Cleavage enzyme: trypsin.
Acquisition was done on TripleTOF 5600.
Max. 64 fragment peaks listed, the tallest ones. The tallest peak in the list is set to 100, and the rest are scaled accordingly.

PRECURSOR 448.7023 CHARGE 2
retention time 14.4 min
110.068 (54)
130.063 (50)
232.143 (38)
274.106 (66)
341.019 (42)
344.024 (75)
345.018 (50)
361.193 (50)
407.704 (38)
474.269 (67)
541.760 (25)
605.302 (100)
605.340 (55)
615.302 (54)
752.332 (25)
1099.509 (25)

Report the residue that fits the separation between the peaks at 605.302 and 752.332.
Here the gap is 147.030, a match for methionine (M) with oxidation with its residue mass of 147.035.

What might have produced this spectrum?
GSM[Oxidation]MIEGR 95%

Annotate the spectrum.
232.143 (y2+); 474.269 (y4+); 605.302 (y5+); 752.332 (y6+)

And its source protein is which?
Type II NADH:quinone oxidoreductase (ndh, P00393, Escherichia coli), residues 384 to 391.

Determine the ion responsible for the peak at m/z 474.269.
The peak at m/z 474.269 is y4+: the last 4 residues (IEGR), charge 1+.

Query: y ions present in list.
y2, y4, y5 and y6.

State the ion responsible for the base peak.
Identity of m/z 605.302: y5+ - the last 5 residues (MIEGR), charge 1+.